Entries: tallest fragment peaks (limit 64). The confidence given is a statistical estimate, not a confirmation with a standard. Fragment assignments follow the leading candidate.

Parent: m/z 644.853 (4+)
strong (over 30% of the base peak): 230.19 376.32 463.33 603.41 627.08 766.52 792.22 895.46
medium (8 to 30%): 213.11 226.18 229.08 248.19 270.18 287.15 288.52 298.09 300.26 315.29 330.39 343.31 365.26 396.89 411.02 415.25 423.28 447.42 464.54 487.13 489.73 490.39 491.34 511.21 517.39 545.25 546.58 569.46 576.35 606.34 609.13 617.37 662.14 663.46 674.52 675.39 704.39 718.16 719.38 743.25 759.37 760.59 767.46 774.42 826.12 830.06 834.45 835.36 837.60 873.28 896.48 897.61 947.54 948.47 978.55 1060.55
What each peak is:
376.32  y1
463.33  y2
576.35  y3
663.46  y4
396.89  y5^2
978.55  y7
343.31  b1
490.39  b2
603.41  b3
766.52  b4
895.46  b5
315.29  a1
896.48  b5 M+1
Interpretation: (tmt)-LFLYEPAGTETFSVESISK(tmt) (secure, 99%)
Mods: a TMT 6/10/11-plex tag on the N-terminus and a TMT 6/10/11-plex tag on K19
Formula: C114[13C]8H188N22[15N]2O36
Bond coverage: 11 of 18
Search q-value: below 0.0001
Protein match: N-acyl-aromatic-L-amino acid amidohydrolase (carboxylate-forming) (Acy3, Q91XE4)
Taxon: Mus musculus
Observed mass: 2575.383 Da

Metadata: The sample was sourced from Mus musculus. The digesting enzyme was trypsin. Mass spectrometer: Orbitrap Eclipse. Expect fragment mass errors of up to 0.5 m/z.